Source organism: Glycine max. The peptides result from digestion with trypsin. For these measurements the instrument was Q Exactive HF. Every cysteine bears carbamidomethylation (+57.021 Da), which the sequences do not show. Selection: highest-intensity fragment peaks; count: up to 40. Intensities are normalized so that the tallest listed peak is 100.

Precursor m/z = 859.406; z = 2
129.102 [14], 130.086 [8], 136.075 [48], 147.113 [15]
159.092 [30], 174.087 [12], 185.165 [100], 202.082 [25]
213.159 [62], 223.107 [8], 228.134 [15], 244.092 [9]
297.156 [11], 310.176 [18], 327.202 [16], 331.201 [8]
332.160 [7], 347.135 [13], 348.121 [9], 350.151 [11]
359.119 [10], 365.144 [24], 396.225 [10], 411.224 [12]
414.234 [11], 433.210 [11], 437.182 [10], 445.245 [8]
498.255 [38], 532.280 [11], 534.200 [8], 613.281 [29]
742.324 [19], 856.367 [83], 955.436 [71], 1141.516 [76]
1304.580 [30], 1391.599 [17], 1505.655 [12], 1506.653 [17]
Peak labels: 147.113 (y1 +K), 310.176 (y2 +Y), 411.224 (y3 +T), 498.255 (y4 +S), 613.281 (y5 +D), 742.324 (y6 +E), 856.367 (y7 +N), 955.436 (y8 +V), 1141.516 (y9 +W), 1304.580 (y10 +Y), 1391.599 (y11 +S), 1505.655 (y12 +N), 213.159 (b2 +VL), 327.202 (b3 +N), 414.234 (b4 +S), 129.102 (y1-H2O), 130.086 (y1-NH3), 396.225 (b4-H2O), 185.165 (a2), 174.087 (internal-NS-CO), 202.082 (internal-NS), 228.134 (internal-LN), 244.092 (internal-NE), 347.135 (internal-NSY-H2O), 350.151 (internal-YW), 359.119 (internal-NED), 365.144 (internal-NSY), 437.182 (internal-SYW), 136.075 (imm Y), 159.092 (imm W), 1506.653 (y12 13C)
Peptide call: VLNSYWVNEDSTYK, 99%
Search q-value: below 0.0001
Precursor neutral mass: 1716.797 Da